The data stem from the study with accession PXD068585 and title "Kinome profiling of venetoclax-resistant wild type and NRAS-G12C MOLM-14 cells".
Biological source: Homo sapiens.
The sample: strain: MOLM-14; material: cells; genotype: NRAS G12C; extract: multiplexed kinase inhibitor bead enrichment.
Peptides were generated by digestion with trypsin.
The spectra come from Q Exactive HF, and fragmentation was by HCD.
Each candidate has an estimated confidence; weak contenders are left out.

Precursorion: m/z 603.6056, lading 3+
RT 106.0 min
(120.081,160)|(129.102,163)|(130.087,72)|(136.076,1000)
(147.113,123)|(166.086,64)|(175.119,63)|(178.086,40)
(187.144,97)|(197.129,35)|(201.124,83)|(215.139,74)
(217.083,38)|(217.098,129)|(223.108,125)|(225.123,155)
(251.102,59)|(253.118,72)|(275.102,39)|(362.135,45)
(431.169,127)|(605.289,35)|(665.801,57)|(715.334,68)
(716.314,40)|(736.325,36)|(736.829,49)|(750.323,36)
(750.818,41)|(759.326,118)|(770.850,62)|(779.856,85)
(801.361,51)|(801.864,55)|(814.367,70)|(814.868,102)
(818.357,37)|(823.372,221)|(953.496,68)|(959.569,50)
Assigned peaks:
147.113  y1 +K
605.289  y5
665.801  y11++
715.334  y12++ +V
779.856  y13++ +E
823.372  y14++ +S
251.102  b2 +YS
129.102  y1-H2O
130.087  y1-NH3
770.850  y13-H2O++
814.367  y14-H2O++
362.135  b3-H2O
223.108  a2
187.144  int. IT-CO
197.129  int. IT-H2O
215.139  int. IT
217.083  int. SE
120.081  Imm-F
136.076  Imm-Y
814.868  y14-H2O++ 13C
Match: YSEVFEAINITNNEK + a calcium ion in place of two protons (+37.947 Da) (site open) (0.40) / another sequence or form (0.60)
Measured neutral mass: 1807.795 Da